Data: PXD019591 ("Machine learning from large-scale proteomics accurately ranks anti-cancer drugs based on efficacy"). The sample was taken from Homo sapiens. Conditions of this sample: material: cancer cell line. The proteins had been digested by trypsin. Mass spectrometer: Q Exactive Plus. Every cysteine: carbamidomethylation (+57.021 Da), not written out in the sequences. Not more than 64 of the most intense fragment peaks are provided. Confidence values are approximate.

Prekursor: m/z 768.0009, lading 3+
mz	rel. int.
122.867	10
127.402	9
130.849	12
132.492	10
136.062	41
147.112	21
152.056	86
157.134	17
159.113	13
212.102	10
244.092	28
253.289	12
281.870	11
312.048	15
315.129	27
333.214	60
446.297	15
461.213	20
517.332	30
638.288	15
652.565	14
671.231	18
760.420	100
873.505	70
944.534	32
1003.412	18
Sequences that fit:
1. AGGAGFGT[+79.9663]DGDDQEAINEAISVK - 90%
Monoisotopic mass: 2300.9798 Da
Mass error: +0.5 ppm
Bonds covered: 8 of 22
Protein match: NAD-dependent protein deacetylase sirtuin-1 (SIRT1, Q96EB6)
Protein positions: 712-734
Organism: Homo sapiens
Measured neutral mass: 2300.981 Da
Residues whose order the peaks leave open: A1-F6, G7-E14, N17-E18, S21-V22
What each peak is: y1+ (147.11) | int. DQ (244.09) | int. NEA (315.13) | y3+ (333.21) | y4+ (446.30) | b6+ (461.21) | y5+ (517.33) | y7+ (760.42) | y8+ (873.51) | y9+ (944.53)